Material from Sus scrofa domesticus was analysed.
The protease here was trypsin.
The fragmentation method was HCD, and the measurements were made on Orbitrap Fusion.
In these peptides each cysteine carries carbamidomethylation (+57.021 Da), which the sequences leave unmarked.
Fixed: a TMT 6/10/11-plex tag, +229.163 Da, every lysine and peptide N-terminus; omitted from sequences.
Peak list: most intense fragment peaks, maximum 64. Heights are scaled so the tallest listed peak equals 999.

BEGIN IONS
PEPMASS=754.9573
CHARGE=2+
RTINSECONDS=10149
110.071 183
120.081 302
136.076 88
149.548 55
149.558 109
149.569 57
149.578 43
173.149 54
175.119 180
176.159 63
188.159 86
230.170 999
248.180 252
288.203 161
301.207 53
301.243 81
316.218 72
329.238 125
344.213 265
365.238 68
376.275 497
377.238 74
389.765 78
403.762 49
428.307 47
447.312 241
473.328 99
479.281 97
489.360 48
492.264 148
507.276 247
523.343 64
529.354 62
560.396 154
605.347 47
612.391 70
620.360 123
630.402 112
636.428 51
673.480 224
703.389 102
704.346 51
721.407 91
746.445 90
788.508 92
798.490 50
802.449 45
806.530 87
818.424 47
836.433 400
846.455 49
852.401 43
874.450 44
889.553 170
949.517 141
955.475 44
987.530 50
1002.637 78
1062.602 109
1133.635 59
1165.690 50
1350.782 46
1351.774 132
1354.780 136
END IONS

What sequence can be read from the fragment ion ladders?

In neutral form, the 2+ precursor at m/z 754.9573 has a mass of 1507.900 Da.

The y-ion series, read from the C-terminus, with a start of 19.018 (water plus a proton):
y1 376.275: +357.257 = K(+229.16)
y2 447.312: +71.037 = A
y3 560.396: +113.084 = L/I
y4 673.480: +113.084 = L/I
y5 788.508: +115.028 = D
y6 889.553: +101.045 = T
y7 1002.637: +113.084 = L/I
y8 1165.690: +163.053 = Y
MH+ - last y ion: 343.22 = N with the terminal +229.16

Stepping through the b ions from the N-terminus, beginning from a proton (1.007):
b1 344.213: +343.206 = N with the terminal +229.16
b2 507.276: +163.063 = Y
b3 620.360: +113.084 = L/I
b4 721.407: +101.047 = T
b5 836.433: +115.026 = D
b6 949.517: +113.084 = L/I
b7 1062.602: +113.085 = L/I
b8 1133.635: +71.033 = A
(MH+ - H2O) less the final b ion: 357.26 = K(+229.16)

With a calculated mass of 1507.902 Da, NYLTDILAK is the matched peptide. The masses do not tell L from I, so that choice is not read from the ladders.

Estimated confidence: 0.99
Ions assigned: 136.076 -> Imm-Y | 230.170 -> tag ion | 316.218 -> a1 | 344.213 -> b1 | 376.275 -> y1 | 447.312 -> y2 | 479.281 -> a2 | 507.276 -> b2 | 560.396 -> y3 | 620.360 -> b3 | 673.480 -> y4 | 721.407 -> b4 | 746.445 -> precursor-NH3++ | 788.508 -> y5 | 818.424 -> b5-H2O | 836.433 -> b5 | 889.553 -> y6 | 949.517 -> b6 | 1002.637 -> y7 | 1062.602 -> b7 | 1133.635 -> b8 | 1165.690 -> y8